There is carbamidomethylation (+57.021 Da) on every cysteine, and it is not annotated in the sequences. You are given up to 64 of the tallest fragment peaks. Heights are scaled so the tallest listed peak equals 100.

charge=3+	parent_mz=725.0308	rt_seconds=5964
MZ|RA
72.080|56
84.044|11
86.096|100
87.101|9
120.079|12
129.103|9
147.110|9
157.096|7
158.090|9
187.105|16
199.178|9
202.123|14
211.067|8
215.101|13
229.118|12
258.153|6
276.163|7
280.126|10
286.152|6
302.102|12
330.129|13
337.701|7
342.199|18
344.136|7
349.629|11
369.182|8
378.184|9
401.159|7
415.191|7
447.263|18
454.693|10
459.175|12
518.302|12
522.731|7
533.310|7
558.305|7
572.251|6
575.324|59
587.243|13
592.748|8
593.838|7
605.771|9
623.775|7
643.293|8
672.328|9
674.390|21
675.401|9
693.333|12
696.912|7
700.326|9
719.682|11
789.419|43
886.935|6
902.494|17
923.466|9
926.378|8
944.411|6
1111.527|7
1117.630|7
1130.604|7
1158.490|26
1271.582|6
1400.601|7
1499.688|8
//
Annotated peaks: y2 276.163; y3 447.263; y4 518.302; y5 575.324; y6 674.390; y6 2+ 337.701; y7 789.419; y8 902.494; y10 1130.604; y16 2+ 886.935; b2 286.152; b5 587.243; b6 700.326; b8 944.411; b10 1158.490; b11 1271.582; b13 1499.688; y1-NH3 158.090; y2-H2O 258.153; y5-NH3 558.305; b8-H2O 926.378; a6 672.328; int VG-CO 129.103; int VG 157.096; int DV-CO 187.105; int DV 215.101; int DL 229.118; int DVD 330.129; int DLL 342.199; imm V 72.080; imm E-H2O 84.044; imm L/I 86.096
Best candidate: VWDDALEDVDLLDVGAK[Carbamyl]TR
How sure: 90%
PTMs: carbamylation on K17
Error: +0.3 ppm
Matched intensity: 67%
From protein: Electron transfer flavoprotein beta subunit (etfB, I3R1C0)
Protein positions: 84-102
Organism: Haloferax mediterranei
Precursor neutral mass: 2172.071 Da
Order not fixed by the main ion series: V1-W2, D4-A5, E7-D8, T18-R19

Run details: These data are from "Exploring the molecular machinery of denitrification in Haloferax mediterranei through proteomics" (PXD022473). The sample is from Haloferax mediterranei ATCC 33500. Conditions of this sample: strain: R-4 (ATCC 33500); material: membrane fraction (detergent micelles); genotype: wild type; treatment: anaerobic with 50 mM nitrate (denitrifying); time: 6 days anaerobic incubation; medium: 20% salt water with 0.5% yeast extract; extract: Triton X-100 solubilised membrane proteins; method: reversed-phase peptide LC, positive ESI QTOF, Auto MS/MS. Proteins were subjected to digestion with trypsin. Tandem mass spectra were obtained by CID.